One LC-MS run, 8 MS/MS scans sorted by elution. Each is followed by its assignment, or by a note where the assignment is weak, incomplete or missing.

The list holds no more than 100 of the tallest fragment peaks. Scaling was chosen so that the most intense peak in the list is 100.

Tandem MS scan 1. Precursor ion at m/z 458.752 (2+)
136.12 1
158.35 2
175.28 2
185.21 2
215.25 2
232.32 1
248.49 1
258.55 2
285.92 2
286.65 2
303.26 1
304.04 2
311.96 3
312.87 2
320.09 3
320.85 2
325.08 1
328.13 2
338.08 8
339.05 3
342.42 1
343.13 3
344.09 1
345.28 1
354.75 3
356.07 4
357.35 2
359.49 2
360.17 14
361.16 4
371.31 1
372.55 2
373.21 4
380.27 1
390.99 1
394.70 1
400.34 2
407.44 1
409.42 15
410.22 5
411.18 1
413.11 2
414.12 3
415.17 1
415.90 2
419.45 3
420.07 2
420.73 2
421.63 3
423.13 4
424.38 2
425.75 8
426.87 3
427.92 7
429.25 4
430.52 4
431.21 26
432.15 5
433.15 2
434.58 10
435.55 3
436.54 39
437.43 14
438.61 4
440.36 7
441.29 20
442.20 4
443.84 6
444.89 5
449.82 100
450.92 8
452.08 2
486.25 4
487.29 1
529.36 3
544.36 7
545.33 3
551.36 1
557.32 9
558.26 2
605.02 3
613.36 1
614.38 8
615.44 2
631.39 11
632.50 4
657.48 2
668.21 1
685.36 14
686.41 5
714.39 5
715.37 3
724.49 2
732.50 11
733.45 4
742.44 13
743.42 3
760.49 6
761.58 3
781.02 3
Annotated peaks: 449.82 = p-18(2+), 431.21 = y5, 360.17 = y4, 685.36 = b7, 742.44 = b8, 631.39 = y7, 732.50 = y8, 557.32 = b5, 614.38 = b6, 544.36 = y6, 432.15 = y5 M+1, 686.41 = b7 M+1, 486.25 = b4, 632.50 = y7 M+1, 361.16 = y4 M+1, 733.45 = y8 M+1, 373.21 = b3, 743.42 = b8 M+1, 545.33 = y6 M+1, 529.36 = a5, 558.26 = b5 M+1, 615.44 = b6 M+1, 487.29 = b4 M+1
Putative peptide: [Formyl]-RTSLAGAGR, probability 85%
Modified residues: formylation on the N-terminus | Residues whose order the peaks leave open: none

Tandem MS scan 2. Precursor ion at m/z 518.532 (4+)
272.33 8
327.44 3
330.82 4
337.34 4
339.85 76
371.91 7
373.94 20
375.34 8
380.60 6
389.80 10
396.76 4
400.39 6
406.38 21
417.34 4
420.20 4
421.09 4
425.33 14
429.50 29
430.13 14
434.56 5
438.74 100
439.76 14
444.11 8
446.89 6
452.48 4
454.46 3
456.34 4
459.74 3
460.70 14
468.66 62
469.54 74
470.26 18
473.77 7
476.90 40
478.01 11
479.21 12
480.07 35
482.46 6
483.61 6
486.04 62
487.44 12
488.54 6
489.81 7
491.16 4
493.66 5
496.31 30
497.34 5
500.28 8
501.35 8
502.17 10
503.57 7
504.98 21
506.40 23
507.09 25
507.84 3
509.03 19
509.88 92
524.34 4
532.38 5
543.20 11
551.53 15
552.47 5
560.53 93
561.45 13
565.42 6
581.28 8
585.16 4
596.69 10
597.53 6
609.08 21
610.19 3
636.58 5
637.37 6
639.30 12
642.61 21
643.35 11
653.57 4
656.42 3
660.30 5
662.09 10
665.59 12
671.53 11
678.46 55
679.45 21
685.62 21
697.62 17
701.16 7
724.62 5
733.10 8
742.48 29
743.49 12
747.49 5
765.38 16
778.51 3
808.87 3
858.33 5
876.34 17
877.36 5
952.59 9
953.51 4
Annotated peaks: 560.53 = b10(2+), 339.85 = b6(2+), 678.46 = b6, 476.90 = y9(2+), 496.31 = b9(2+), 742.48 = y7, 679.45 = b6 M+1, 609.08 = b11(2+) or b17(3+), 470.26 = b4, 697.62 = y13(2+), 765.38 = b14(2+), 551.53 = b10-18(2+), 665.59 = b12(2+), 743.49 = y7 M+1, 487.44 = b9-18(2+), 639.30 = y18(3+), 671.53 = y6, 543.20 = y5, 662.09 = y12(2+), 952.59 = y9, 733.10 = y14(2+), 953.51 = y9 M+1, 456.34 = y4
Putative peptide: [Formyl]-KKGQHAAEIQPLAQSHATK, probability 75%

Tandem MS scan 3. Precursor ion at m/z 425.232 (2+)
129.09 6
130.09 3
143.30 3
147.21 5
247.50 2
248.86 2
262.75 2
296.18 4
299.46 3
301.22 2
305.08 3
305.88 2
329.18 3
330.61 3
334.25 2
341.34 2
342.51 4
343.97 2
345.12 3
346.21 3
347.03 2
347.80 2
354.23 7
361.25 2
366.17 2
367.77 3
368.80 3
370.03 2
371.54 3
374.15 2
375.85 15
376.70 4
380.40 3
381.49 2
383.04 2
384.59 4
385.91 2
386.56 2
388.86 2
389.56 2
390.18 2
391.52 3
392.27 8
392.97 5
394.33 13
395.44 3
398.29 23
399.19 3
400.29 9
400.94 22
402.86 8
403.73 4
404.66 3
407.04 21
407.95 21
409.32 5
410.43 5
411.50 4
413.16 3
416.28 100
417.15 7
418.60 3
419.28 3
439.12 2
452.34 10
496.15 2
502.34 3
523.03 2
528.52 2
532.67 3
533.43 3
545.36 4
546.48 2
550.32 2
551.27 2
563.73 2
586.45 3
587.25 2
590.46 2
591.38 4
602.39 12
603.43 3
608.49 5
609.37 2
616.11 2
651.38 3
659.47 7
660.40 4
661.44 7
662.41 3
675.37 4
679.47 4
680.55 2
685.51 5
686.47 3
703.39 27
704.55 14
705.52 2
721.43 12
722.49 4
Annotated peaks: 416.28 = p-18(2+), 703.39 = b6, 398.29 = b3, 704.55 = b6 M+1, 602.39 = b5, 452.34 = y4, 147.21 = y1, 685.51 = b6-18, 608.49 = y5, 545.36 = b4, 591.38 = y5-17, 399.19 = b3 M+1, 603.43 = b5 M+1, 609.37 = y5 M+1, 546.48 = b4 M+1
Putative peptide: [Formyl]-NVRFGTK, probability 85%
Modified residues: formylation on the N-terminus | Residues whose order the peaks leave open: N1-V2

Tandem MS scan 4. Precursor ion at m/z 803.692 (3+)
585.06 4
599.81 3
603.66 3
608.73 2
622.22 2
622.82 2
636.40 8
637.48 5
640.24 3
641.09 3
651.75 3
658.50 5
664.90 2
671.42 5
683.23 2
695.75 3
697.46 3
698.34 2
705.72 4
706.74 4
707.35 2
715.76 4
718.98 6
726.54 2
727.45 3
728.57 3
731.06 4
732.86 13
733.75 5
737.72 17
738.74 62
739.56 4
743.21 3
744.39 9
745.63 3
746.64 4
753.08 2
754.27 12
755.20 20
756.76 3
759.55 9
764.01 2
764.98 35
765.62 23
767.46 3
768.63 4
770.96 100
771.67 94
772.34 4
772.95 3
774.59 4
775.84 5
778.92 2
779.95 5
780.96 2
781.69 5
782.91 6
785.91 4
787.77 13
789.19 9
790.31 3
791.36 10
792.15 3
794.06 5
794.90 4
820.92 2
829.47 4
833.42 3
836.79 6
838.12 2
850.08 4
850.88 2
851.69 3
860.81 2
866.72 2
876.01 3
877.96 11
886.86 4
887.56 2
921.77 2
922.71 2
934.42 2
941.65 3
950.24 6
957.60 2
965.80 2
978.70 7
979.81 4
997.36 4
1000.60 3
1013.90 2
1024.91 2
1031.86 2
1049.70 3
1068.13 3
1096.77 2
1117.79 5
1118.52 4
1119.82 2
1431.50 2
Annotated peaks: 770.96 = p-98(3+), 737.72 = y6, 787.77 = b16-98(2+), 877.96 = b17-18(2+), 791.36 = y16(2+), 744.39 = b14(2+), 636.40 = y5, 978.70 = y9, 979.81 = y9 M+1, 731.06 = b15-98(2+), 1049.70 = y10, 921.77 = y8, 838.12 = b17-98(2+), 922.71 = y8 M+1
Putative peptide: S[Phospho]HS[Phospho]RQASTDAGTAGALTPQHVR with an M+1 precursor, probability 40%; or S[Phospho]HSRQAST[Phospho]DAGTAGALTPQHVR with an M+1 precursor, probability 10%; or S[Phospho]HSRQAS[Phospho]TDAGTAGALTPQHVR with an M+1 precursor, probability 10%; or SHS[Phospho]RQAST[Phospho]DAGTAGALTPQHVR with an M+1 precursor, probability 10%

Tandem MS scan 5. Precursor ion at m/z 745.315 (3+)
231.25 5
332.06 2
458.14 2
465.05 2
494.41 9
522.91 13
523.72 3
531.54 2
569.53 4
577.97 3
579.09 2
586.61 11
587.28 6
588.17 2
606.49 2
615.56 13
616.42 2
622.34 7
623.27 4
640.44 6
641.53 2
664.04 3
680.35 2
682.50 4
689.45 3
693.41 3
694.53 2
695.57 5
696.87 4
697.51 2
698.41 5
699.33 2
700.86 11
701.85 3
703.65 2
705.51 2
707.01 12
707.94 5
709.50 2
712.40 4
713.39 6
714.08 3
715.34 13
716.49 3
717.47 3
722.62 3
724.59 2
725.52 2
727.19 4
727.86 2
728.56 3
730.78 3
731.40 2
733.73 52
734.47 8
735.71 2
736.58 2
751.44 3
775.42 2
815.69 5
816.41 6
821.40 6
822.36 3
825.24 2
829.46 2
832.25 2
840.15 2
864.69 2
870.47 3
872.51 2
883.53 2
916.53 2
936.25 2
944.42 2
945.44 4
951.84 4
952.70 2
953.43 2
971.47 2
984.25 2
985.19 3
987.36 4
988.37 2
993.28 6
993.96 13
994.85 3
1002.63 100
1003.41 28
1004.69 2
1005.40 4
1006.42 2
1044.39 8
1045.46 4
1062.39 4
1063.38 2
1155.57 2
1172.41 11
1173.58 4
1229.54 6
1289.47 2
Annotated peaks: 1002.63 = b20(2+), 522.91 = b11(2+), 715.34 = b7, 615.56 = b13(2+), 586.61 = b12(2+) or b6, 1172.41 = b12 or y11-18, 494.41 = y9-18(2+), 622.34 = y6-18, 1229.54 = b13, 821.40 = y7, 640.44 = y6, 231.25 = y2, 1062.39 = y10, 1005.40 = y9, 822.36 = y7 M+1, 716.49 = b7 M+1, 829.46 = b9, 332.06 = y3, 1063.38 = y10 M+1, 641.53 = y6 M+1, 1006.42 = y9 M+1
Putative peptide: VDGSNLEGGSQQGPST[Phospho]PPNTPD, probability 90%; or VDGSNLEGGSQQGPS[Phospho]TPPNTPD, probability 5%
Modified residues: phosphorylation on T16 | Specificity: one end was not made by the enzyme | Residues whose order the peaks leave open: V1-E7, S10-Q11, P14-S15, P17-N19, P21-D22

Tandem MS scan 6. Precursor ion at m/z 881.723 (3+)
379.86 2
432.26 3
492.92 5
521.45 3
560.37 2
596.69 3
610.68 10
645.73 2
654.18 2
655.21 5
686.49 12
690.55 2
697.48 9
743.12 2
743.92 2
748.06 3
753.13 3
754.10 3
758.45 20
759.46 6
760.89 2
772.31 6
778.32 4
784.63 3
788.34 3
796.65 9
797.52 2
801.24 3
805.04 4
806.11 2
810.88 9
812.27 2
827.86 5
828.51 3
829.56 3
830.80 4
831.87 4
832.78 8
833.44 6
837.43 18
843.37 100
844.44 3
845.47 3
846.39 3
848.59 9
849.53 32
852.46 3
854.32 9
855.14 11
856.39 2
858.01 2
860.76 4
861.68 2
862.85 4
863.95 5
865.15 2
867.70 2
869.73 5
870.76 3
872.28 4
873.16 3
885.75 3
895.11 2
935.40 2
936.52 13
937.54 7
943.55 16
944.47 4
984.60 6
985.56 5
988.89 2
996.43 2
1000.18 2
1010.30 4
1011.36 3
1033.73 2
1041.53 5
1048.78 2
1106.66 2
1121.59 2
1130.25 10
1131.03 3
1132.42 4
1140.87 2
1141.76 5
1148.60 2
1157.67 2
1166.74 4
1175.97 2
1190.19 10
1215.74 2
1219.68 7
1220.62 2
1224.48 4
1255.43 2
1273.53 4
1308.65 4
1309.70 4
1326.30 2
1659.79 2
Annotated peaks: 849.53 = p-98(3+), 758.45 = y7, 943.55 = b17(2+), 936.52 = b8, 1130.25 = y21(2+), 610.68 = b11(2+), 854.32 = y16(2+), 1219.68 = b11, 937.54 = b8 M+1, 984.60 = y9, 759.46 = y7 M+1, 1041.53 = y10, 985.56 = y9 M+1, 432.26 = y4, 753.13 = b14-98(2+), 1106.66 = b20(2+), 1659.79 = b15, 560.37 = y5, 1148.60 = b10, 1220.62 = b11 M+1
Putative peptide: VERPYSGFPDASS[Phospho]EGPEPTQGEAR, probability 55%; or VERPYSGFPDAS[Phospho]SEGPEPTQGEAR, probability 45%

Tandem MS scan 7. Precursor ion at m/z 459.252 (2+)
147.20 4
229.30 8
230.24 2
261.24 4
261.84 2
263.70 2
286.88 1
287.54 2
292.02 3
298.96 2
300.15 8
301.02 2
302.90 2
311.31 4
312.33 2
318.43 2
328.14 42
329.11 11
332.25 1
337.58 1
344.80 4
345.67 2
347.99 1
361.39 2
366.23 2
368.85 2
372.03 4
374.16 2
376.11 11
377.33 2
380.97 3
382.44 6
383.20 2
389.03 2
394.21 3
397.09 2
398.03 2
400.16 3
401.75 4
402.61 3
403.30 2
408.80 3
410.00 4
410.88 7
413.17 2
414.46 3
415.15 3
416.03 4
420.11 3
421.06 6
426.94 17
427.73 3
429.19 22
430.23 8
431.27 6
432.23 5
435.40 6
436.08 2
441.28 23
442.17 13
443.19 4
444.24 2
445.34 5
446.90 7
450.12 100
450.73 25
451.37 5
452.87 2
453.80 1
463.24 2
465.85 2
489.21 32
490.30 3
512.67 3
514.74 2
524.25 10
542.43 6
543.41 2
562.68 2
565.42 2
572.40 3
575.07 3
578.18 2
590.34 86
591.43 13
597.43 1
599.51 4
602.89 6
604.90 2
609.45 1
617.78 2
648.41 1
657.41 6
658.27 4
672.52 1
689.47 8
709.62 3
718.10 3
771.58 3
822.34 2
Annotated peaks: 450.12 = p-18(2+), 590.34 = y6, 328.14 = b3, 489.21 = y5, 429.19 = b4, 591.43 = y6 M+1, 376.11 = y4, 524.25 = b5-18, 689.47 = y7, 430.23 = b4 M+1, 300.15 = a3, 542.43 = b5, 657.41 = b6, 147.20 = y1, 261.24 = y3, 572.40 = y6-18, 490.30 = y5 M+1, 543.41 = b5 M+1
Putative peptide: [Formyl]-SLVTLDGGK, probability 90%
Modified residues: formylation on the N-terminus | Residues whose order the peaks leave open: S1-L2

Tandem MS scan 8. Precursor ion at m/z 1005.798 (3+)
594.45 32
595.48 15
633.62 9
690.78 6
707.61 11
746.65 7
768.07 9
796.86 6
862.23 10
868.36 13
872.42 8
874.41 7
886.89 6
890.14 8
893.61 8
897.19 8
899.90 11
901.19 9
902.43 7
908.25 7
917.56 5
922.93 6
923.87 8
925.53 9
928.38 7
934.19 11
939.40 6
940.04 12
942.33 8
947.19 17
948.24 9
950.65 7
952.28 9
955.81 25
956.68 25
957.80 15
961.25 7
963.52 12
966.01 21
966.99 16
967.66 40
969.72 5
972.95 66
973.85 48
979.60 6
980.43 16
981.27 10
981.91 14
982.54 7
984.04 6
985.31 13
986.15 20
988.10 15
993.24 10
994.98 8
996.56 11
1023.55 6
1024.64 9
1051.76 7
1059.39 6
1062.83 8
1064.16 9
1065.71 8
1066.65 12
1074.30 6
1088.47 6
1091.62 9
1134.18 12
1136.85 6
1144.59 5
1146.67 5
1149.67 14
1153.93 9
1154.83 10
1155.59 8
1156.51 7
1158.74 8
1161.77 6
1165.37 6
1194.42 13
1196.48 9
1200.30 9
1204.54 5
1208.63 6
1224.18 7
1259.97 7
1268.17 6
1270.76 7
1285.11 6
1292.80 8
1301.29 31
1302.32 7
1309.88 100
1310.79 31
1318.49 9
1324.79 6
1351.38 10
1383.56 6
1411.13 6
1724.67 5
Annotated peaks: 972.95 = p-98(3+), 594.45 = y5, 1301.29 = y24(2+), 595.48 = y5 M+1, 1194.42 = y10, 707.61 = y6, 1154.83 = b22(2+), 1351.38 = y26-98(2+), 1024.64 = y19-98(2+), 1065.71 = y9, 690.78 = y12(2+)
Putative peptide: KSTPPSSAIDIDAT[Phospho]GLDAEENDIPANHR with an M+1 precursor, probability 25%; or KST[Phospho]PPSSAIDIDATGLDAEENDIPANHR with an M+1 precursor, probability 20%; or KSTPPSS[Phospho]AIDIDATGLDAEENDIPANHR with an M+1 precursor, probability 15%; or KSTPPS[Phospho]SAIDIDATGLDAEENDIPANHR with an M+1 precursor, probability 5%

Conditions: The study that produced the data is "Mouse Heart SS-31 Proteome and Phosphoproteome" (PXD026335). The sample under study is from Mus musculus. Recorded for this sample: material: heart; extract: phosphopeptide enrichment (Fe-IMAC); method: LTQ Orbitrap Velos, CID ion trap MS/MS. Digest: trypsin. Dissociation method: CID. The fragment scans are low resolution (about ±0.5 m/z).